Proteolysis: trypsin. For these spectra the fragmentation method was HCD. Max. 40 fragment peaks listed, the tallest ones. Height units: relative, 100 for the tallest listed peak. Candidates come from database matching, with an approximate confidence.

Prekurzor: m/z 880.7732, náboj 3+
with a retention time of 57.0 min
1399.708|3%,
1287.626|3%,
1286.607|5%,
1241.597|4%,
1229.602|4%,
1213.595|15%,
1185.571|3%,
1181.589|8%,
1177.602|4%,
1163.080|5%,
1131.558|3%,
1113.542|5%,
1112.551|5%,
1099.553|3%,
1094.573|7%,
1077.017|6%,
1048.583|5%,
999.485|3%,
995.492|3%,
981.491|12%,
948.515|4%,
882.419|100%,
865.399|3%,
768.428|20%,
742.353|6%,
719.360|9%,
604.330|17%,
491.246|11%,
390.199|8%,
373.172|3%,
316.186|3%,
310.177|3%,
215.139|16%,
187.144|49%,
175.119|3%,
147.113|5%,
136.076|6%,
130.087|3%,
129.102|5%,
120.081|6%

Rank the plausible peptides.
TITTAYYRGAMGIM(+15.99)LVYDITNEK, high, 99%

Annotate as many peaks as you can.
  129.10 y1-H2O+
  130.09 y1-NH3+
  136.08 Imm-Y
  147.11 y1+
  187.14 a2+
  215.14 b2+
  316.19 b3+
  373.17 y3-NH3+
  390.20 y3+
  491.25 y4+
  604.33 y5+
  719.36 y6+
  865.40 y7-NH3+
  882.42 y7+
  981.49 y8+
  995.49 y17++
  1077.02 y18++
  1094.57 y9+
  1112.55 y19++
  1163.08 y20++
  1181.59 y21-CH4SO++
  1213.60 y21++
  1229.60 b11+
  1241.60 y10+
  1286.61 b12+
  1399.71 b13+

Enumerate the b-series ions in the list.
b2, b3, b11, b12 and b13.

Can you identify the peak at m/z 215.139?
The peak at m/z 215.139 is the ion b2+, which here means the first 2 residues (TI), charge 1+.

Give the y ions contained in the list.
y1, y3, y4, y5, y6, y7, y8, y9, y10, y17, y18, y19, y20 and y21.

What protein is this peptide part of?
Ras-related protein Rab-8A (RAB8A, P61006), residues 72 to 94; the same sequence is also encoded elsewhere (other genes: 1).